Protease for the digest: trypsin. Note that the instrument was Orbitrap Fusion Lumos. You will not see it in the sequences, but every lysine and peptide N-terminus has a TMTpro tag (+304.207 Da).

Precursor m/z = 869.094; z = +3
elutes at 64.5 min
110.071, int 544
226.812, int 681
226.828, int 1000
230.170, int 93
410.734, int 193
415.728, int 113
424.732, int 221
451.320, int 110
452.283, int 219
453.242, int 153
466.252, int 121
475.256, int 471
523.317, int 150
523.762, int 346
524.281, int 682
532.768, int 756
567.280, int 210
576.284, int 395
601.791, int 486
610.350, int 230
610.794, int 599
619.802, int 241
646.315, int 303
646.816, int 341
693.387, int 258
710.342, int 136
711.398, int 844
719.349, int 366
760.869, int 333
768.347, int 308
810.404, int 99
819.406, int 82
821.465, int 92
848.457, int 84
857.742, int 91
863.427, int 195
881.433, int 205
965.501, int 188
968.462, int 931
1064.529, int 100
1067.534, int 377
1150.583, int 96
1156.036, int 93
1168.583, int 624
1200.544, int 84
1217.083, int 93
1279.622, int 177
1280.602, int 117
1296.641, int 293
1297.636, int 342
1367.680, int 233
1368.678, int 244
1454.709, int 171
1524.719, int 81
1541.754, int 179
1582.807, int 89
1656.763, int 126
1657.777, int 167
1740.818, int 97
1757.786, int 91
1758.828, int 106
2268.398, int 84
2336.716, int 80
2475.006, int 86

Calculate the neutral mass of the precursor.
2604.260 Da, i.e. (m/z − 1.00728) × 3.

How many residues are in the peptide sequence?
Residues: 21.

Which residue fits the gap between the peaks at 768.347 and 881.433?
The match is leucine or isoleucine (L/I): gap 113.086, residue mass 113.084.

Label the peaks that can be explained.
y(4) = 524.281, y(6) = 768.347, y(7) = 881.433, y(8) = 968.462, y(9) = 1067.534, y(10) = 1168.583, y(11) = 1296.641, y(12) = 1367.680, y(13) = 1454.709, y(15) = 1656.763, b(1) = 452.283, b(2) = 523.317, b(3) = 610.350, b(4) = 711.398, b(5) = 848.457, b(5)(2+) = 424.732, b(6)(2+) = 475.256, b(7) = 1064.529, b(7)(2+) = 532.768, b(8)(2+) = 576.284, b(9)(2+) = 619.802, b(11)(2+) = 719.349, b(13)(2+) = 819.406, y(11)-NH3 = 1279.622, y(14)-NH3 = 1524.719, b(4)-H2O = 693.387, b(5)-H2O(2+) = 415.728, b(6)-H2O(2+) = 466.252, b(7)-H2O(2+) = 523.762, b(8)-H2O(2+) = 567.280, b(9)-H2O(2+) = 610.794, b(10)-H2O(2+) = 646.315, b(11)-H2O(2+) = 710.342, b(12)-H2O(2+) = 760.869, b(13)-H2O(2+) = 810.404, H immonium = 110.071, b(10)-H2O(2+) isotope = 646.816, y(11) isotope = 1297.636, y(12) isotope = 1368.678, y(15) isotope = 1657.777

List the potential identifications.
FASTHTDSSAQTVSLEDYVSR
Estimated probability: 0.99

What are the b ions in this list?
b1, b2, b3, b4, b5, b6, b7, b8, b9, b11 and b13.

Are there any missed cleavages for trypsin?
It has none.

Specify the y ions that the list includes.
y4, y6, y7, y8, y9, y10, y11, y12, y13 and y15.

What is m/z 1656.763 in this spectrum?
m/z 1656.763 is due to y(15), that is, the last 15 residues (DSSAQTVSLEDYVSR), charge 1+.